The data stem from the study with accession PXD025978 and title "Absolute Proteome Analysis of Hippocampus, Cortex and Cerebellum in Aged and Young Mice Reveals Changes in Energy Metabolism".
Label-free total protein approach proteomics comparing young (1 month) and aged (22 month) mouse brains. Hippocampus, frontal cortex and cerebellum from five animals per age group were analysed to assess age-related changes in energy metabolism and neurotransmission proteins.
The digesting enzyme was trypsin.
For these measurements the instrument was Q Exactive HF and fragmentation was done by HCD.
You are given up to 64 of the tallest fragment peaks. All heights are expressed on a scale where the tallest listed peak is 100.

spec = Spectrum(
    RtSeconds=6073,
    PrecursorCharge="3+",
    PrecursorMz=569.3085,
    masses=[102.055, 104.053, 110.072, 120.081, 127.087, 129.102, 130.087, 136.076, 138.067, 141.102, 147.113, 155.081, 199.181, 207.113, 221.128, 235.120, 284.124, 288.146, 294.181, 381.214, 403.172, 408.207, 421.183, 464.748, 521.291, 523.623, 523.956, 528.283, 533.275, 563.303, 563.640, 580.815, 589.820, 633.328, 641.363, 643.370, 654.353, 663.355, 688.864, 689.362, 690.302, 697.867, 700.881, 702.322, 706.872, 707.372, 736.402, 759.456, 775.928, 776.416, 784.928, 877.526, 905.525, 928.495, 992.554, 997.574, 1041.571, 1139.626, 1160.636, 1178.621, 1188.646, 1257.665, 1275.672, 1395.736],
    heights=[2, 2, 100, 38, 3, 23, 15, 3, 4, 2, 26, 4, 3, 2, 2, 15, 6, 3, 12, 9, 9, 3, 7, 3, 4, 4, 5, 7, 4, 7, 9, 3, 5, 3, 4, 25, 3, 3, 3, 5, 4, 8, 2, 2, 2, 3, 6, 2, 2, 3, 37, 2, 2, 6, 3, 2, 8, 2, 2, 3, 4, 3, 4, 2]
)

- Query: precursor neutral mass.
  1704.904 Da, calculated as (m/z − 1.00728) × 3.

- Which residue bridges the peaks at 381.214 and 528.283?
  The residue matching the gap of 147.069 is phenylalanine (F), residue mass 147.068.

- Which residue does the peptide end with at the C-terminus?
  It is lysine (K).

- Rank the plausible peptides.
  HPADFRDIILFSFK
Conf.: firm, 99%

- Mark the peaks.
  Imm-H at 110.072; Imm-F at 120.081; y_13++ at 784.928; y_1 at 147.113; y_10++ at 643.370; y_1-H2O at 129.102; y_1-NH3 at 130.087; b_2 at 235.120; y_2 at 294.181; y_3 at 381.214; b_4-H2O at 403.172; p-H2O+++ isotope at 563.640; b_12-H2O++ at 697.867; p-H2O+++ at 563.303; b_4 at 421.183; y_4 at 528.283; y_12++ at 736.402; internal-PAD at 284.124; y_13+++ isotope at 523.956; b_10++ at 589.820; y_13+++ at 523.623; b_9++ at 533.275; y_5 at 641.363; b_3-H2O at 288.146; b_10-H2O++ at 580.815; b_11-H2O++ at 654.353; b_11++ at 663.355; b_12++ isotope at 707.372; y_13-NH3++ at 776.416; y_11++ at 700.881; y_13-H2O++ at 775.928; b_12++ at 706.872; internal-PADFRD at 702.322